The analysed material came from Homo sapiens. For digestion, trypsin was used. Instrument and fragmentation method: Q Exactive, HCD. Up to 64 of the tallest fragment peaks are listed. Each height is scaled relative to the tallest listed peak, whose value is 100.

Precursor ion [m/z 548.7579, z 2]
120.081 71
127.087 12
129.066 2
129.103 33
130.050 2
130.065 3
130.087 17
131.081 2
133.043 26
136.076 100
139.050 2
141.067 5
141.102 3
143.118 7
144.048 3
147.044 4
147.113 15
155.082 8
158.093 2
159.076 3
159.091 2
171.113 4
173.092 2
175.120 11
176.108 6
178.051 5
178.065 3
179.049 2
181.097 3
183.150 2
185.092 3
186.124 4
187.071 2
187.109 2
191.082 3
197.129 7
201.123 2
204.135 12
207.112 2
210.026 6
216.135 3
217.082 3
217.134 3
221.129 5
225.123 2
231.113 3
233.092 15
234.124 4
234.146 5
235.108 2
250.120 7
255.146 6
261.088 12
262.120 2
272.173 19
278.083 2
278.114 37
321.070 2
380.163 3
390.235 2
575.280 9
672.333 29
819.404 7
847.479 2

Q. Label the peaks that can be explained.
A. 175.120 is y1 | 272.173 is y2 | 575.280 is y5 | 672.333 is y6 | 819.404 is y7 | 278.114 is b2 | 158.093 is y1-NH3 | 255.146 is y2-NH3 | 261.088 is b2-NH3 | 250.120 is a2 | 185.092 is internal PS | 217.082 is internal SE | 234.124 is internal NF-CO | 262.120 is internal NF | 120.081 is imm. F | 136.076 is imm. Y

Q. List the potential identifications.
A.
  YNFPSSEPR | 99%

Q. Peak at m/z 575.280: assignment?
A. The m/z 575.280 peak is y5, meaning the last 5 residues (SSEPR), charge 1+.

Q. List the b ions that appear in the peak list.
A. b2.